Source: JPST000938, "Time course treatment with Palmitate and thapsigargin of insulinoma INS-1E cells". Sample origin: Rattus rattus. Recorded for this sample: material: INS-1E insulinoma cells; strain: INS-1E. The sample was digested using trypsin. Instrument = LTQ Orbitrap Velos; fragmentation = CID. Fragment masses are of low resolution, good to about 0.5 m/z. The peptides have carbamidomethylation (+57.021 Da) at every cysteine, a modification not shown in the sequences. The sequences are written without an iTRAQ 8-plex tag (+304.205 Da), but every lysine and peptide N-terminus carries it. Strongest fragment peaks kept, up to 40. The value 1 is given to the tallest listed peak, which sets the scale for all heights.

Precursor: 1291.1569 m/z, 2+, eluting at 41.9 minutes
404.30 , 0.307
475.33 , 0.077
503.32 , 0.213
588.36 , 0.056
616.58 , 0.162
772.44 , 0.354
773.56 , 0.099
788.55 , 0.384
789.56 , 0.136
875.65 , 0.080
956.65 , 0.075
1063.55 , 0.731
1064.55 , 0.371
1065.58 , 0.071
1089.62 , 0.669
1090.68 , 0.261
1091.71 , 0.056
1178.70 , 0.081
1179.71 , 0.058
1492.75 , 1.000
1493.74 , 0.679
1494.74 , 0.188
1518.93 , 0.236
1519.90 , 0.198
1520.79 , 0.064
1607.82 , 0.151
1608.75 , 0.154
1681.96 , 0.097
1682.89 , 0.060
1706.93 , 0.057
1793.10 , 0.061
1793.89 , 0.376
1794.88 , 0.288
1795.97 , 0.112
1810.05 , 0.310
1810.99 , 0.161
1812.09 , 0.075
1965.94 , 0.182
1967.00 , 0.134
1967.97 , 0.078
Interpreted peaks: 588.36 = y6, 772.44 = y8 +PS, 1063.55 = y10 +YQ, 1178.70 = y11 +D, 1492.75 = y15, 1607.82 = y16 +D, 1706.93 = y17 +V, 1793.89 = y18 +S, 1965.94 = y20 +GD, 404.30 = b1 +V, 503.32 = b2 +V, 616.58 = b3 +L, 788.55 = b5 +GD, 875.65 = b6 +S, 1089.62 = b8 +VD, 1518.93 = b13, 1681.96 = b14 +Y, 1810.05 = b15 +Q, 956.65 = b7-H2O, 1793.10 = b15-NH3, 475.33 = a2, 773.56 = y8 isotope, 789.56 = b5 isotope, 1064.55 = y10 isotope, 1090.68 = b8 isotope, 1179.71 = y11 isotope, 1493.74 = y15 isotope, 1519.90 = b13 isotope, 1608.75 = y16 isotope, 1682.89 = b14 isotope, 1794.88 = y18 isotope, 1810.99 = b15 isotope, 1967.00 = y20 isotope
Peptide candidates:
  VVLGDSVDGGVTDYQPSGGADIR (prob. 99%)
Mods: only the fixed ones
Molecular formula: C103[13C]7H177N30[15N]O40
Calculated mass: 2580.2974 Da
Mass error: +0.7 ppm
Share of listed intensity explained: 93%
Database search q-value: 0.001
Observed mass: 2580.299 Da
Residues the ladder does not order: G4-D5, G9-T12, P16-S17, G18-R23